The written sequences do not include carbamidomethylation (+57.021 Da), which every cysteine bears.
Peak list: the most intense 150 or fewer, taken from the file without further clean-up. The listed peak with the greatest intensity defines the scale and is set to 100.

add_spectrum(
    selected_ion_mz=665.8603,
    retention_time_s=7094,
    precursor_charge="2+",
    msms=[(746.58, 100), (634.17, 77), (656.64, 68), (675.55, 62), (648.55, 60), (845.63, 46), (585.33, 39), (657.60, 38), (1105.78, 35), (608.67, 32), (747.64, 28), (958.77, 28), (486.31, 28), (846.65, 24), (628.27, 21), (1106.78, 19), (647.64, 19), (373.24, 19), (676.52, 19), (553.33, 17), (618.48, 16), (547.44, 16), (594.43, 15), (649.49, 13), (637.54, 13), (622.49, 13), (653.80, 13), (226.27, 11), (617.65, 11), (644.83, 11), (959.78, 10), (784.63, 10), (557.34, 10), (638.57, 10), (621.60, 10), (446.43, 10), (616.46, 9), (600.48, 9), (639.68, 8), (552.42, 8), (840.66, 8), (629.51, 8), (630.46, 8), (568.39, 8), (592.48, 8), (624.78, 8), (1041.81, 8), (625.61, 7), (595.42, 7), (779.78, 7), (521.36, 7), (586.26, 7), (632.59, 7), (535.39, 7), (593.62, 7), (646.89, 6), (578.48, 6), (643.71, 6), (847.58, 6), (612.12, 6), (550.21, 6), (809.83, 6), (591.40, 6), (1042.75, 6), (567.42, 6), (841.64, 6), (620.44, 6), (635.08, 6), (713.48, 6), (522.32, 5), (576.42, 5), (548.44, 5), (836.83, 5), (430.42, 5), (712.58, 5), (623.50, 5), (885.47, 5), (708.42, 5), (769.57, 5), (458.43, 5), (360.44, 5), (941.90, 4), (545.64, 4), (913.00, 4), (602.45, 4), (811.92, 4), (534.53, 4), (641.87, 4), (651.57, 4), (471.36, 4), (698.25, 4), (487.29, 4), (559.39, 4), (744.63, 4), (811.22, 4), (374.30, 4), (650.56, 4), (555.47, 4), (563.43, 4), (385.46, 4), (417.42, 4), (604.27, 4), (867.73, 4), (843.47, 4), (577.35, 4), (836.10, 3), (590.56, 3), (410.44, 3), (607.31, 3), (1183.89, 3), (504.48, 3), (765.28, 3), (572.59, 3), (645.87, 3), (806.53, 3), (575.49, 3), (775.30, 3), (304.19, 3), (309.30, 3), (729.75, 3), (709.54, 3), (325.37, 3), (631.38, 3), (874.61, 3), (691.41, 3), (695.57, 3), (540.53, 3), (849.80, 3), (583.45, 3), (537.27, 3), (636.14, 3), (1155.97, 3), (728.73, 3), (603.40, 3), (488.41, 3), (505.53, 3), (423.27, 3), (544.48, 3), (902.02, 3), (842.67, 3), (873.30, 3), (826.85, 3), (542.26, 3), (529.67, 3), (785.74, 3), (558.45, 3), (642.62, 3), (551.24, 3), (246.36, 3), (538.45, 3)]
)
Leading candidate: PQM[Oxidation]LVAGATSIAR, firm
Elemental formula: C56H99N17O18S
Monoisotopic mass: 1329.7075 Da
Error: -1.1 ppm
Explained intensity: 41%
Bond coverage: 10 of 12
Protein: Vinculin (VCL, P18206)
Organism: Homo sapiens
Measured neutral mass: 1329.706 Da
What each peak is: y2+ at 246.36, y4+ at 446.43, y5+ at 547.44, y6+ at 618.48, y7+ at 675.55, y8+ at 746.58, y9+ at 845.63, y10+ at 958.77, y11+ at 1105.78, y12++ at 617.65, b2+ at 226.27, b3+ at 373.24, b4+ at 486.31, b5+ at 585.33, b7+ at 713.48, b8+ at 784.63, y6-H2O+ at 600.48, y12-H2O++ at 608.67, b5-H2O+ at 567.42, b5-NH3+ at 568.39, b3+ iso1 at 374.30, b4+ iso1 at 487.29, y5+ iso1 at 548.44, b5+ iso1 at 586.26, y7+ iso1 at 676.52, y8+ iso1 at 747.64, b8+ iso1 at 785.74, y9+ iso1 at 846.65, y10+ iso1 at 959.78, y11+ iso1 at 1106.78

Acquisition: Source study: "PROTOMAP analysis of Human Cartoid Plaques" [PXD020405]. The sample material stems from Homo sapiens. Conditions of this sample: material: carotid atherosclerotic plaque tissue; clinical group: carotid atherosclerosis; method: SDS-PAGE in-gel tryptic digest, label-free LC-MS/MS; fraction: gel band 4. Protein digestion was performed with trypsin. Fragmentation by CID. The fragment scans are low resolution (about ±0.5 m/z).